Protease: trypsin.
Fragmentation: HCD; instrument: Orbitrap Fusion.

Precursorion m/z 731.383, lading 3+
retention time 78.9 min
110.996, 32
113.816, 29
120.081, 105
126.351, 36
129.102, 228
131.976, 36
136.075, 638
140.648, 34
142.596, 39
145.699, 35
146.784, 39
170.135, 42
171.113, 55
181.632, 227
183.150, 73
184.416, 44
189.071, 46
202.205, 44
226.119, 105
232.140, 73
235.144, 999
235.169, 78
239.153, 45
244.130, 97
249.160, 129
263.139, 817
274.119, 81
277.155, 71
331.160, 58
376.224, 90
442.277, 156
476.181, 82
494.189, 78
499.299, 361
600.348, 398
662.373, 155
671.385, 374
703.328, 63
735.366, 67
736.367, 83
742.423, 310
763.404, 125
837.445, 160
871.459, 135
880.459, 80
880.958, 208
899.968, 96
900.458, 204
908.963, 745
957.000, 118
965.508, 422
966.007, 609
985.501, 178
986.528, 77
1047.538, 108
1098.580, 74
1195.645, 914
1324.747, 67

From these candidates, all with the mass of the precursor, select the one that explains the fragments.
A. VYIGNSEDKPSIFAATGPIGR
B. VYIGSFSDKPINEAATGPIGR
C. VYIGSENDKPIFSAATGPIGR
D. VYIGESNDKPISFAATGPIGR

Answer: B

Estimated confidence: confident
Matched peaks:
* 232.14 = y2
* 442.28 = y4
* 499.30 = y5
* 600.35 = y6
* 671.39 = y7
* 742.42 = y8
* 871.46 = y9
* 985.50 = y10
* 1195.65 = y12
* 662.37 = y13++
* 763.40 = y15++
* 880.46 = y17++
* 908.96 = y18++
* 965.51 = y19++
* 263.14 = b2
* 376.22 = b3
* 900.46 = y18-NH3++
* 957.00 = y19-NH3++
* 736.37 = b7-H2O
* 235.14 = a2
* 171.11 = IG internal
* 244.13 = DK internal
* 249.16 = YI-CO internal
* 277.16 = YI internal
* 331.16 = SDK internal
* 120.08 = immonium F
* 136.08 = immonium Y
* 966.01 = y19++ iso1